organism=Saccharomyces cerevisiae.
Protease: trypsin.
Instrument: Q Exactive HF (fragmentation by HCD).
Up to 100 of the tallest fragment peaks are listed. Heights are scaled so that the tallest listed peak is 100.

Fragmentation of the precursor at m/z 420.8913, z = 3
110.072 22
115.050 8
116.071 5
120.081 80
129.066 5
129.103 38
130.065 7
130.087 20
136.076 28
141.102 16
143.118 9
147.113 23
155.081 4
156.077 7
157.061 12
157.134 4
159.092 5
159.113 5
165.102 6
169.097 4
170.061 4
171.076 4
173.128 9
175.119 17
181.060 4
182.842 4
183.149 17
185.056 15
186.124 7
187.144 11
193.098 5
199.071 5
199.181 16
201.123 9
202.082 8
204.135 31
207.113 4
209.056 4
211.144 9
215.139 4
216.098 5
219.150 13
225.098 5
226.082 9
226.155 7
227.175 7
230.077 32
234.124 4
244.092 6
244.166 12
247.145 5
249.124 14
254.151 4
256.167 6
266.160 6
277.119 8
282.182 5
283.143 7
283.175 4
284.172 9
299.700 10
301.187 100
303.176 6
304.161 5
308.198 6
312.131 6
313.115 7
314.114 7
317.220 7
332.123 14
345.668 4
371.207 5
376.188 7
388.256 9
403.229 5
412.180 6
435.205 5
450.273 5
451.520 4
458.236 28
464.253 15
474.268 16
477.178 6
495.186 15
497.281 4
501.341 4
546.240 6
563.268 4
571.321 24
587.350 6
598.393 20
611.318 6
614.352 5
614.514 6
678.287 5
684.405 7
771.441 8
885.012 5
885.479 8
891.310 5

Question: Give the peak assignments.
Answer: 110.072 (immonium H) | 120.081 (immonium F) | 129.103 (y1-18) | 130.087 (y1-17) | 147.113 (y1) | 219.150 (a2) | 247.145 (b2) | 266.160 (y2-18) | 284.172 (y2) | 312.131 (int(SSH)) | 371.207 (y3) | 376.188 (b3) | 458.236 (y4) | 571.321 (y5) | 684.405 (y6) | 771.441 (y7) | 885.479 (y8)

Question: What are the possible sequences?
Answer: VFENSLISSHK
Match confidence: confident
Not ruled out: none close

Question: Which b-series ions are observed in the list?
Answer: b2 and b3.

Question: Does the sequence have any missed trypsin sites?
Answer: None present.

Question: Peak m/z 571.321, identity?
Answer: The ion y5 gives the peak at m/z 571.321; it corresponds to the last 5 residues (ISSHK), charge 1+.